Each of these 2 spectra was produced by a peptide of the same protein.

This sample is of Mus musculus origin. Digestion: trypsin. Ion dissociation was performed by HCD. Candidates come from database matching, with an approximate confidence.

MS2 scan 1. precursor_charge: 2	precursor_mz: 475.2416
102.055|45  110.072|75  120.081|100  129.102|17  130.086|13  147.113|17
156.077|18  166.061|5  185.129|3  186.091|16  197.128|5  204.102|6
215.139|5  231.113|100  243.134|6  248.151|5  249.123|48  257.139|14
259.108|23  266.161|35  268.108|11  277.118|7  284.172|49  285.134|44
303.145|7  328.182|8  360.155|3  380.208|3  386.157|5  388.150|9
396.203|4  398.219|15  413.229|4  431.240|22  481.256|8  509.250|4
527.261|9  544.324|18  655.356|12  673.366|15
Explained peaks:
m/z 102.055: a_1
m/z 110.072: imm. H
m/z 120.081: imm. F
m/z 129.102: y_1-H2O
m/z 130.086: y_1-NH3
m/z 147.113: y_1
m/z 215.139: EL-CO internal
m/z 243.134: EL internal
m/z 249.123: a_2
m/z 257.139: FH-CO internal
m/z 259.108: b_2-H2O
m/z 266.161: y_2-H2O
m/z 277.118: b_2
m/z 284.172: y_2
m/z 285.134: FH internal
m/z 328.182: y_5-H2O²⁺
m/z 388.150: b_3-H2O
m/z 398.219: LFH internal
m/z 413.229: y_3-H2O
m/z 431.240: y_3
m/z 527.261: ELFH internal
m/z 544.324: y_4
m/z 655.356: y_5-H2O
m/z 673.366: y_5
Plausible peptides:
- EFELFHK (confidence 0.99)

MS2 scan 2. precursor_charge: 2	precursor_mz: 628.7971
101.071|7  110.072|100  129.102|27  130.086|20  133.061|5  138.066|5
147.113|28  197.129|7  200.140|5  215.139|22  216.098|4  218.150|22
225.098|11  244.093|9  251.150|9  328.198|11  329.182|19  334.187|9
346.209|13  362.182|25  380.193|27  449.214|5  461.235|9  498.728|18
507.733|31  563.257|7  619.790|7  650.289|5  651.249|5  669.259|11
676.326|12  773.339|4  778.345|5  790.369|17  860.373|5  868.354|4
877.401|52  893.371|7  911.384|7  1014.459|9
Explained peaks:
m/z 101.071: imm. Q
m/z 110.072: imm. H
m/z 129.102: y_1-H2O
m/z 130.086: y_1-NH3
m/z 147.113: y_1
m/z 200.140: y_2-H2O
m/z 215.139: a_2
m/z 216.098: SQ internal
m/z 218.150: y_2
m/z 225.098: HS internal
m/z 244.093: QD internal
m/z 251.150: LH internal
m/z 328.198: y_3-H2O
m/z 329.182: y_3-NH3
m/z 346.209: y_3
m/z 362.182: b_3-H2O
m/z 380.193: b_3
m/z 449.214: b_4-H2O
m/z 461.235: y_4
m/z 498.728: y_9-H2O²⁺
m/z 507.733: y_9²⁺
m/z 563.257: b_5-H2O
m/z 619.790: precursor-H2O²⁺
m/z 650.289: b_6-H2O
m/z 676.326: y_6
m/z 773.339: y_7-NH3
m/z 778.345: b_7-H2O
m/z 790.369: y_7
m/z 860.373: y_8-NH3
m/z 877.401: y_8
m/z 893.371: b_8-H2O
m/z 911.384: b_8
m/z 1014.459: y_9
Plausible peptides:
- ELHSNSQDQAK (confidence 0.99)

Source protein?
Sucrase-isomaltase, intestinal (Mgam, A0A571BF69).